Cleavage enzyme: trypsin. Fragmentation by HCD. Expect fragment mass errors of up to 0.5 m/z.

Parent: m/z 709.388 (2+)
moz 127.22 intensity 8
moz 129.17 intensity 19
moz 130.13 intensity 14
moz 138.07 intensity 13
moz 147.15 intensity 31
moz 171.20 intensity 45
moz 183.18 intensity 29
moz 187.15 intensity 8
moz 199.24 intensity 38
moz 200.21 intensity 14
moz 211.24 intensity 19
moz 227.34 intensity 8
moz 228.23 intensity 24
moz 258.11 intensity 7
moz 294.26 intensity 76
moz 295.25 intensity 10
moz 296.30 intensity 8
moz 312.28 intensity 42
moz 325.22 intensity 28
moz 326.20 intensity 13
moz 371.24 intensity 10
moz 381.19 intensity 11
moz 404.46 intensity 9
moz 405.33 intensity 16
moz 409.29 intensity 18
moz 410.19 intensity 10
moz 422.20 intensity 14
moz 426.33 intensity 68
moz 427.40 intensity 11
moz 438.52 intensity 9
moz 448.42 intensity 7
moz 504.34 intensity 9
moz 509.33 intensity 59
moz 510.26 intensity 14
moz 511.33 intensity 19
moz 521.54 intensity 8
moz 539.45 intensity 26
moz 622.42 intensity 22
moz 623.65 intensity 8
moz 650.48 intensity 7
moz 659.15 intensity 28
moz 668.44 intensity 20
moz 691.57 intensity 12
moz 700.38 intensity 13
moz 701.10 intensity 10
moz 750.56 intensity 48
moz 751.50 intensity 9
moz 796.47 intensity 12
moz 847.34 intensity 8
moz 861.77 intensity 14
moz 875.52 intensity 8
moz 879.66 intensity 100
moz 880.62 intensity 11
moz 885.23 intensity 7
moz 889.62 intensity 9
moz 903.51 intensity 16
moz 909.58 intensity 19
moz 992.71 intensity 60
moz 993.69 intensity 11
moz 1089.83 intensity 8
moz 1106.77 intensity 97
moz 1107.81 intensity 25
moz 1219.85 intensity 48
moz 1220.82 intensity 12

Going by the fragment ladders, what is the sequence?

In neutral form, the 2+ precursor at m/z 709.388 has a mass of 1416.761 Da.

y ladder, read from the C-terminal end, beginning with water plus a proton (19.018):
y1 147.15: +128.13 = K/Q
y2 294.26: +147.11 = F
y3 422.20: +127.94 = K/Q
y4 509.33: +87.13 = S
y5 622.42: +113.09 = L/I
y6 750.56: +128.14 = K/Q
y7 879.66: +129.10 = E
y8 992.71: +113.05 = L/I
y9 1106.77: +114.06 = N
y10 1219.85: +113.08 = L/I
From the end of the y ladder to the whole peptide (MH+): 197.92 = tentatively P + T, or V + V, order unknown

From a start of one proton (1.007), the b ions read from the N-terminal end:
b2 199.24: +198.23 = tentatively P + T, or V + V, order unknown
b3 312.28: +113.04 = L/I
b4 426.33: +114.05 = N
b5 539.45: +113.12 = L/I
b6 668.44: +128.99 = E
b7 796.47: +128.03 = K/Q
b8 909.58: +113.11 = L/I

Partial sequence: [198.23]LNLE(K/Q)LS(K/Q)F(K/Q). L is written for L/I.

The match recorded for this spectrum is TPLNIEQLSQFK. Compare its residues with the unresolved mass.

198.23 = TP (calculated 198.100)
The whole peptide comes to 1416.761 Da, against 1416.761 measured.

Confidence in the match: 0.99
Fragment matches: [(147.15, "y(1)"), (294.26, "y(2)"), (422.20, "y(3)"), (509.33, "y(4)"), (622.42, "y(5)"), (750.56, "y(6)"), (879.66, "y(7)"), (992.71, "y(8)"), (1106.77, "y(9)"), (1219.85, "y(10)"), (659.15, "y(11)++"), (199.24, "b(2)"), (312.28, "b(3)"), (426.33, "b(4)"), (539.45, "b(5)"), (668.44, "b(6)"), (796.47, "b(7)"), (909.58, "b(8)"), (129.17, "y(1)-H2O"), (405.33, "y(3)-NH3"), (409.29, "b(4)-NH3"), (521.54, "b(5)-H2O"), (650.48, "b(6)-H2O"), (171.20, "a(2)"), (511.33, "a(5)"), (700.38, "prec-H2O++"), (427.40, "b(4) isotope"), (510.26, "y(4) isotope"), (751.50, "y(6) isotope"), (880.62, "y(7) isotope"), (993.69, "y(8) isotope"), (1107.81, "y(9) isotope"), (1220.82, "y(10) isotope")]